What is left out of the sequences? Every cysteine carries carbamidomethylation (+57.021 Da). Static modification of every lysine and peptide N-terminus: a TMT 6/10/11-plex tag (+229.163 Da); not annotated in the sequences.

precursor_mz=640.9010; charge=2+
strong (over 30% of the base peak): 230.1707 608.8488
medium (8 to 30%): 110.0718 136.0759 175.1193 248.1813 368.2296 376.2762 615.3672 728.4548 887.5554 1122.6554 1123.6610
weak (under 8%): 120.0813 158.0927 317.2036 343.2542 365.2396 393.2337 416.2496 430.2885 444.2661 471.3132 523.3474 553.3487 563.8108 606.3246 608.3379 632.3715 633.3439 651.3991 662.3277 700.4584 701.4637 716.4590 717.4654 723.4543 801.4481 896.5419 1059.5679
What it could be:
- SLQGIPAPLR, probability 0.99
Elemental formula: C55[13C]4H102N15[15N]O15
Theoretical neutral mass: 1279.7815 Da
Precursor mass error: +4.6 ppm
Backbone bonds with an ion: 7 of 9
Taxon: Rattus norvegicus
Observed mass: 1279.787 Da
Stretches of unproven order: P6-A7, P8-L9
Peak identities:
  158.0927 y1-NH3
  175.1193 y1
  230.1707 cleaved tag
  317.2036 b1
  368.2296 y3-NH3
  430.2885 b2
  553.3487 y5
  615.3672 b4
  700.4584 a5
  723.4543 y7
  728.4548 b5
  896.5419 b7

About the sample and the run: Sample source (organism): Rattus norvegicus. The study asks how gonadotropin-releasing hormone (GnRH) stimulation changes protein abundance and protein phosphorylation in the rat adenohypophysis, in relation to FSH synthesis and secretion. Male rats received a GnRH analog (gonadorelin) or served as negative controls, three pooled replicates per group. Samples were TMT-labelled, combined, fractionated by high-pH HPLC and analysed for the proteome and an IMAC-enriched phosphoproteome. Conditions of this sample: material: adenohypophysis; multiplexed conditions: negative control and GnRH (gonadorelin) treated. Cleaved with trypsin. Which instrument and fragmentation? Q Exactive HF and HCD.